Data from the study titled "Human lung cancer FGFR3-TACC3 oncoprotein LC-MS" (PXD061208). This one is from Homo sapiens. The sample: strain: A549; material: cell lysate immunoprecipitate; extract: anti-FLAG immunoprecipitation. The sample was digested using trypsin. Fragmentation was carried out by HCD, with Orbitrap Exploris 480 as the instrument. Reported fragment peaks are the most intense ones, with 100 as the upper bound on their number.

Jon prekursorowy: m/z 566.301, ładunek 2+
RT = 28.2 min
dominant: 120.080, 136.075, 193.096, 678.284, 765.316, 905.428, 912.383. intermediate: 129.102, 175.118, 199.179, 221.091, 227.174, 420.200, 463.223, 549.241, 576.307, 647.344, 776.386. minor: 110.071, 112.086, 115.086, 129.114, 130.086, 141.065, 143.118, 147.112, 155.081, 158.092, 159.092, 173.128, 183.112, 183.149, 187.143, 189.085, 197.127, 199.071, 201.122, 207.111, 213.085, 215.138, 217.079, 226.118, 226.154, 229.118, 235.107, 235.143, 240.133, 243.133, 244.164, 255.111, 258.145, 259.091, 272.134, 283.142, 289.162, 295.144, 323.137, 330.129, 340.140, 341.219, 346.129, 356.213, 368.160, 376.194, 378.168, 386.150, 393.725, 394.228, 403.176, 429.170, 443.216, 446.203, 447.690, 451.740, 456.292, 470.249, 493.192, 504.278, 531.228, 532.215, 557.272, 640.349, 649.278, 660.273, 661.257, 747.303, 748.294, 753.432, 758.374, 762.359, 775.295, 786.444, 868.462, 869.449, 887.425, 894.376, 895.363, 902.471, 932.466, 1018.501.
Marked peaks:
- y1 +R, 175.118
- y2 +N, 289.162
- y3 +S, 376.194
- y4 +S, 463.223
- y5 +L, 576.307
- y6 +A, 647.344
- y7 +E, 776.386
- y8 +E, 905.428
- b2 +LL, 227.174
- b3 +E, 356.213
- y1-NH3, 158.092
- y2-NH3, 272.134
- y7-H2O, 758.374
- y8-H2O, 887.425
- a2, 199.179
- int(EEA), 330.129
- immonium R-NH3, 112.086
- immonium R, 129.114
Peptide call: LLEEALSSNR [99%]
PTMs: none
Elemental formula: C47H82N14O18
Monoisotopic mass: 1130.5932 Da
Backbone bonds with an ion: 8 of 9
Protein's organism: Homo sapiens
Observed mass: 1130.587 Da
Further peaks fit a co-eluting peptide: GYFSEEMNR, 2+, precursor 566.74. Ions: b2 221.091, b3 368.160, y3 420.200, y4 549.241, y5 678.284, y6 765.316, y7 912.383